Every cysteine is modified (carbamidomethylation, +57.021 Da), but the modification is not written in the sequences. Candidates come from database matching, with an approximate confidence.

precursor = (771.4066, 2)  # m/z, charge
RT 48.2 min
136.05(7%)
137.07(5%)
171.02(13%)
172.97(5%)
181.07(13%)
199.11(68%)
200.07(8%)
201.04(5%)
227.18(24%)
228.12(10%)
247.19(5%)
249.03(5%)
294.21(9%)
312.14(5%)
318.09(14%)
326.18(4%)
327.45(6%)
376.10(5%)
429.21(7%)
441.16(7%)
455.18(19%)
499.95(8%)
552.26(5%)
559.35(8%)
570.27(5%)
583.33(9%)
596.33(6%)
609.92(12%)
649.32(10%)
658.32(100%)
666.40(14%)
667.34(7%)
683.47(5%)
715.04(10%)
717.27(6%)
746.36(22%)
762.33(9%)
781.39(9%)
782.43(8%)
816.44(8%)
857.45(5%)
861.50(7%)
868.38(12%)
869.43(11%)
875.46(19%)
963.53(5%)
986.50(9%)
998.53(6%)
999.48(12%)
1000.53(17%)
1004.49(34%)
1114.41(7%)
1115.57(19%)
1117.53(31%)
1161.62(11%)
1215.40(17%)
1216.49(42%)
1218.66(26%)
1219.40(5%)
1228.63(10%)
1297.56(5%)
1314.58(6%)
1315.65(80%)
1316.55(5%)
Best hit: IIPTLEEYQHYK(+8) - high, 99%
Mods: a heavy SILAC label on K12 | Molecular formula: C66[13C]6H108N14[15N]2O21 | Calculated monoisotopic mass: 1540.8017 Da | From protein: Isoform 3 of Heterogeneous nuclear ribonucleoprotein K (HNRNPK, P61978-3) | Taxon: Homo sapiens | Precursor neutral mass: 1540.799 Da | Stretches of unproven order: Y11-K12
Interpreted peaks:
mz,ion
136.05,immonium Y
199.11,a2
227.18,b2
318.09,y2
429.21,y6-H2O²⁺
455.18,y3
559.35,y8²⁺
583.33,y4
609.92,y9²⁺
649.32,b6-H2O or y10-H2O²⁺
658.32,y10²⁺
715.04,y11²⁺
746.36,y5
762.33,precursor-H2O²⁺
857.45,y6-H2O
875.46,y6
986.50,y7-H2O
1004.49,y7
1117.53,y8
1218.66,y9
1297.56,y10-H2O
1315.65,y10
1316.55,y10 13C

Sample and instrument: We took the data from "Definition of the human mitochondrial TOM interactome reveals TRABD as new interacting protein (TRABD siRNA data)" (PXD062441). Sample: Homo sapiens. Experimental condition: strain: HEK293 Flp-In T-REx; material: whole cell lysate; medium: SILAC DMEM high glucose with 10% dialyzed FBS; time: 72 h after siRNA transfection; silac mix: TRABD siRNA versus non-targeting siRNA. Digestion was done with trypsin. Precursors were fragmented using HCD; instrument: Orbitrap Ascend. Fragment tolerance: 0.5 m/z.